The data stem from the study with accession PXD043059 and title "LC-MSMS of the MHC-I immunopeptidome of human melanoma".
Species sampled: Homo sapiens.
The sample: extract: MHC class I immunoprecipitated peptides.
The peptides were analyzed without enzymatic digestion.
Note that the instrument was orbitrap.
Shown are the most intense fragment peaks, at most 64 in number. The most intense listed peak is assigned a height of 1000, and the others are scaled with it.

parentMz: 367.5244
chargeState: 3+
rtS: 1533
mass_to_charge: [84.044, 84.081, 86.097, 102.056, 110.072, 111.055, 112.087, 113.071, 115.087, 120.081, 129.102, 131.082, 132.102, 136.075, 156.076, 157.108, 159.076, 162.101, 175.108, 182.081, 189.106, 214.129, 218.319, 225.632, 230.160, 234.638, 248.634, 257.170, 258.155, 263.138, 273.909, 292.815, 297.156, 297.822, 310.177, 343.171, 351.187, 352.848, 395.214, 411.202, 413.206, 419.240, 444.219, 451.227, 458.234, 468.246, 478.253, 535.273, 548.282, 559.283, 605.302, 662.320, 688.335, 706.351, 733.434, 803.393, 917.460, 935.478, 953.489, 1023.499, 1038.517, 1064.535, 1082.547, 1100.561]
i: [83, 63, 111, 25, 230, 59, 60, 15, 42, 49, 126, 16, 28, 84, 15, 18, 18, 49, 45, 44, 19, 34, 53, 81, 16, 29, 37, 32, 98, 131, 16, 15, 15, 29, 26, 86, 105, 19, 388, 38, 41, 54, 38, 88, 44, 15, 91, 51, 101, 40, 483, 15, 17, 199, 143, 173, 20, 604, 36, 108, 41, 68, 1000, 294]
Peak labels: 84.044 Imm-E-H2O, 102.056 Imm-E, 110.072 Imm-H, 112.087 Imm-R-NH3, 120.081 Imm-F, 131.082 int TG-CO, 159.076 int TG, 189.106 b3-H2O++, 230.160 a2, 248.634 b4++, 258.155 b2, 263.138 y2, 343.171 int GER, 395.214 b3, 411.202 b7-NH3++, 413.206 y7-H2O++, 419.240 y3, 444.219 int TGER, 468.246 b8++, 478.253 b4-H2O, 535.273 b5-H2O, 548.282 y4, 605.302 y5, 688.335 y6-H2O, 706.351 y6, 917.460 b8-H2O, 935.478 b8, 1100.561 precursor
Peptide matches:
- RTHTGERPF - confident, 99%
Mods: none; Formula: C47H73N17O14; Calculated monoisotopic mass: 1099.5523 Da; Share of listed intensity explained: 53%; Bond coverage: 7 of 8; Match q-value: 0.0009; Precursor neutral mass: 1099.551 Da; Residues whose order the peaks leave open: R1-T2